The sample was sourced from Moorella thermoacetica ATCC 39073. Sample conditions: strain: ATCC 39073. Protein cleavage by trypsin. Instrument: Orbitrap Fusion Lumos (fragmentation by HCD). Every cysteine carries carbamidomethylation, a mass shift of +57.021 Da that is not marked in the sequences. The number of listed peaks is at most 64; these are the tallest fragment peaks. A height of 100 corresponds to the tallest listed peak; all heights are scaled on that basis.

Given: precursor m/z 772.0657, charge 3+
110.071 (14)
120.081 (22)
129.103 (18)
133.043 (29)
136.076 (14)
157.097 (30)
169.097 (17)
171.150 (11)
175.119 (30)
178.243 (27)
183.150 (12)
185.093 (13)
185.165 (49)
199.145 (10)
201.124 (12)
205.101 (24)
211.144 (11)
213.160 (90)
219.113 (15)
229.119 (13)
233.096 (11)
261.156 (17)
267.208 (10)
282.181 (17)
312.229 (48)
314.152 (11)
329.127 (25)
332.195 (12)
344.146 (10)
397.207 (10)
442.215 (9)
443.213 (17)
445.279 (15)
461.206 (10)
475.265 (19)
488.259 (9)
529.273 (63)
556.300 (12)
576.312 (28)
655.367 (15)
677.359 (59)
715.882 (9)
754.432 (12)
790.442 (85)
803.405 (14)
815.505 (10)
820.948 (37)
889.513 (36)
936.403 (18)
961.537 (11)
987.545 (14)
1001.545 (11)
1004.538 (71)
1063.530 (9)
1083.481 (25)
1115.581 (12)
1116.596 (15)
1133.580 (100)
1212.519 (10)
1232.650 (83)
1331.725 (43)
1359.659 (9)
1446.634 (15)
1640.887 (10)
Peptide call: TMCPALPLADKEGDGVTILAGGK
Chance of being right: 90%
Could also be: nothing close
PTMs: only the fixed ones
Molecular formula: C99H168N26O33S2
Error: +1.9 ppm
Cleavages seen: 10 of 22
Precursor neutral mass: 2313.175 Da
Explained peaks: {"261.156": "y3", "332.195": "y4", "445.279": "y5", "815.505": "y9", "987.545": "y11", "1116.596": "y12", "715.882": "y15²⁺", "1640.887": "y17", "820.948": "y17²⁺", "961.537": "y20²⁺", "233.096": "b2", "129.103": "y1-H2O", "205.101": "a2", "133.043": "immonium C(cam)"}